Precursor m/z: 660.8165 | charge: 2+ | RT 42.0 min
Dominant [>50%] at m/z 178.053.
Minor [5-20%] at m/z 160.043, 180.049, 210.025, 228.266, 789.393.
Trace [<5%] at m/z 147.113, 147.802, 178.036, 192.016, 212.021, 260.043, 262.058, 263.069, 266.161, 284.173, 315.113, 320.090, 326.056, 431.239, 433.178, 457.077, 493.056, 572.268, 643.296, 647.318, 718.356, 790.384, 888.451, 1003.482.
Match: IGM[+15.9949]DVAASEFHK (strong)
PTMs: oxidation on M3
Formula: C57H89N15O19S
Theoretical neutral mass: 1319.6180 Da
Intensity explained: 13%
Backbone bonds with an ion: 8 of 11
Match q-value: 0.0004
Protein: Enolase (DBV15_03131, A0A4S2KN80)
Order not fixed by the main ion series: I1-M3, S8-E9
Fragment matches: 147.11 (y1 +K), 284.17 (y2 +H), 431.24 (y3 +F), 647.32 (y5 +SE), 718.36 (y6 +A), 789.39 (y7 +A), 1003.48 (y9 +DV), 433.18 (b4), 266.16 (y2-H2O)

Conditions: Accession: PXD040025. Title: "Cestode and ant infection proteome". The specimen is from Temnothorax nylanderi. Protein digestion was performed with trypsin. Acquisition: HCD on Q Exactive HF.